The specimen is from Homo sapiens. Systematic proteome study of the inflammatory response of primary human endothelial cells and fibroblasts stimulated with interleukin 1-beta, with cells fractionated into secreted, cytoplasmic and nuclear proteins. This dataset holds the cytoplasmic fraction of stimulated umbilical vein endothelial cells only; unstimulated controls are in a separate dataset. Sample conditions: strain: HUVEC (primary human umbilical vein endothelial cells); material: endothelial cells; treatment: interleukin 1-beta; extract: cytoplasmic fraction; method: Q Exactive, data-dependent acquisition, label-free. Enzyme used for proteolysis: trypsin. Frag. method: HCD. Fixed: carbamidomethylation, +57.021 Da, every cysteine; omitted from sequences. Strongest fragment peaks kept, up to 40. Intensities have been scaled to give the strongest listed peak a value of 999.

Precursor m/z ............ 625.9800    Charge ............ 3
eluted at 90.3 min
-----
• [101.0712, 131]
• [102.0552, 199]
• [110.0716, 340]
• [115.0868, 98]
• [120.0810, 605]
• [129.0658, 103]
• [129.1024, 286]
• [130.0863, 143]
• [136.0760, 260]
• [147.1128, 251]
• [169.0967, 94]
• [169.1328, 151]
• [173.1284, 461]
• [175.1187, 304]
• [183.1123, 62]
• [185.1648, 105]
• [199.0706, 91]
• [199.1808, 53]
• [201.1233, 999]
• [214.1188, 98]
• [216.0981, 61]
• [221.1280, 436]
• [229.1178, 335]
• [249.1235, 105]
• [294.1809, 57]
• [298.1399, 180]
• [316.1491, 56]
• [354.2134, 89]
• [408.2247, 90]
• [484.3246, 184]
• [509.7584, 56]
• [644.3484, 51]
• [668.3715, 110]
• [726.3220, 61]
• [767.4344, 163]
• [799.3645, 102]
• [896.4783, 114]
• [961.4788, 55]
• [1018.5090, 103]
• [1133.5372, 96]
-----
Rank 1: VESLVNTN[+0.9840]GGPYHVNFK, confident
Mods: deamidation on N8; Theoretical neutral mass: 1874.9163 Da; Precursor mass error: +1.0 ppm; Matched intensity: 59%; Protein match: GTPase IMAP family member 8 (GIMAP8, Q8ND71); Species: Homo sapiens; Precursor neutral mass: 1874.918 Da; Residues whose order the peaks leave open: V1-E2, L4-T7, G10-Y12, H13-V14
Peaks accounted for: 102.06 [E immonium] | 110.07 [H immonium] | 120.08 [F immonium] | 129.10 [y1-H2O] | 130.09 [y1-NH3] | 136.08 [Y immonium] | 147.11 [y1] | 201.12 [a2] | 214.12 [int VN] | 216.10 [int NT] | 229.12 [b2] | 294.18 [y2] | 298.14 [b3-H2O] | 316.15 [b3] | 408.22 [y3] | 509.76 [y9++] | 644.35 [y5] | 961.48 [y8] | 1018.51 [y9] | 1133.54 [y10]